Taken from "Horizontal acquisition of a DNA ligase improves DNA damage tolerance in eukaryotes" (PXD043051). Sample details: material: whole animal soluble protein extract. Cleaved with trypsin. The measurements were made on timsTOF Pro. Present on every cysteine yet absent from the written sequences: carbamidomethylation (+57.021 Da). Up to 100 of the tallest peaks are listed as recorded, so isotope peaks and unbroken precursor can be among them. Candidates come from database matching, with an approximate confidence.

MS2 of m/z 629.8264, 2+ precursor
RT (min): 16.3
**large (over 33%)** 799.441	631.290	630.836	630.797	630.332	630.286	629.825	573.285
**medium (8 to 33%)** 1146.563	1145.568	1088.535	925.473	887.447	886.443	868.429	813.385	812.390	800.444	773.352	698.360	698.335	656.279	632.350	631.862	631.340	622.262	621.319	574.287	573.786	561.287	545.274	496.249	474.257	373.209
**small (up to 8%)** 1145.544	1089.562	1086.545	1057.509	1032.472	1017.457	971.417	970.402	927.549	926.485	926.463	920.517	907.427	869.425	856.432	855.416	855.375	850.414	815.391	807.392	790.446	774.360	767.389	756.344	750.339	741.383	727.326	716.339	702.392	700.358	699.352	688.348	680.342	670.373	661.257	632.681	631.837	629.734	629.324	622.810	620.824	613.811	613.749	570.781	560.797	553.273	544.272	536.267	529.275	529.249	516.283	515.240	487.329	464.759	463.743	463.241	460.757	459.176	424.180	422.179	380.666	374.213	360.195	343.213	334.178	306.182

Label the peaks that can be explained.
373.209: y3, 474.257: y4, 561.287: y5, 698.335: y6, 812.390: y7, 925.473: y8, 463.241: y8(2+), 1088.535: y9, 1145.568: y10, 573.285: y10(2+), 334.178: b3, 698.360: b6, 886.443: b8, 536.267: y9-NH3(2+), 544.272: b5-NH3, 680.342: b6-H2O, 767.389: b7-H2O, 868.429: b8-H2O, 306.182: a3, 620.824: p-H2O(2+), 621.319: p-NH3(2+), 629.825: p(2+), 374.213: y3 13C, 463.743: y8(2+) 13C, 573.786: y10(2+) 13C, 574.287: y10(2+) 13C2, 630.332: p(2+) 13C, 630.836: p(2+) 13C2, 631.340: p(2+) 13C3, 869.425: b8-H2O 13C, 887.447: b8 13C, 1146.563: y10 13C

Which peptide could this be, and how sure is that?
IGYLNHSTPEK
Assignment confidence: very high, 99%
Competing matches: -